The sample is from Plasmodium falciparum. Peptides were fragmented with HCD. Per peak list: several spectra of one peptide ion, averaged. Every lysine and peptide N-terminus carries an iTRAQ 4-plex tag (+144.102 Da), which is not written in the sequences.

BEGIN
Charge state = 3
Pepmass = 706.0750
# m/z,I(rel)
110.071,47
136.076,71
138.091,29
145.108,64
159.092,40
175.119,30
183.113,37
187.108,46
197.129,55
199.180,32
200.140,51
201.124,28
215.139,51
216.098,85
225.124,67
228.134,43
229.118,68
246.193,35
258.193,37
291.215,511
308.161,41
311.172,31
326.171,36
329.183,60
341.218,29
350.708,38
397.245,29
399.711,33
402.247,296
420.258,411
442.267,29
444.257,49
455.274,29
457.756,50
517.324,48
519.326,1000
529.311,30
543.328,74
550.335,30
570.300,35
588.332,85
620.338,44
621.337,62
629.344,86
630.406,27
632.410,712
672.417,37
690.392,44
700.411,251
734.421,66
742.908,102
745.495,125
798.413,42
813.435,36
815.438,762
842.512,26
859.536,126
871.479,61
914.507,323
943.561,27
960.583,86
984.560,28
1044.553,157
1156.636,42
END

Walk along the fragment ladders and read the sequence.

Precursor m/z 706.0750 at 3+ works out to 2115.203 Da neutral mass.

y series, read from the C-terminus, starting from water plus a proton (19.018):
y1 291.215: +272.197 = K(+144.10)
y2 420.258: +129.043 = E
y3 519.326: +99.068 = V
y4 632.410: +113.084 = L/I
y5 745.495: +113.085 = L/I
y6 859.536: +114.041 = N
y7 960.583: +101.047 = T
Delta (MH+ - last y): 1155.63 = residues left unassigned

b ladder (N-terminus first), start = proton (1.007):
b1 258.193: +257.186 = L/I with the terminal +144.10
b? 700.411: +442.218 = residues left unassigned
b? 815.438: +115.027 = D
b? 914.507: +99.069 = V
b? 1156.636: +242.129 = a gap that fits E + L/I (order open)

From these steps alone: L<gap 442.218>DV<gap 242.129>TNLLVEK. Read L as L or I.

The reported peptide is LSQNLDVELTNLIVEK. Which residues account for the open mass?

SQNL weighs 442.218, for the gap of 442.218.
EL weighs 242.127, for the gap of 242.129.
Calculated mass 2115.203 Da; observed 2115.203 Da.

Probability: 99%
Peak labels:
519.326,y3
815.438,b6
632.410,y4
291.215,y1
420.258,y2
914.507,b7
402.247,y2-H2O
700.411,b5
859.536,y6
745.495,y5
960.583,y7
216.098,int(SQ)
229.118,int(LD)
145.108,tag ion
329.183,int(LTN)
197.129,int(LT-H2O)
200.140,int(NL-CO)
215.139,int(LT)
620.338,y15 3+
228.134,int(NL)
798.413,b6-NH3
1156.636,b9
672.417,a5
258.193,b1
570.300,b4-NH3
311.172,int(LTN-H2O)
341.218,int(NLI)
442.267,int(LTNL)
455.274,b3-H2O
201.124,int(LD-CO)
943.561,y7-NH3
842.512,y6-NH3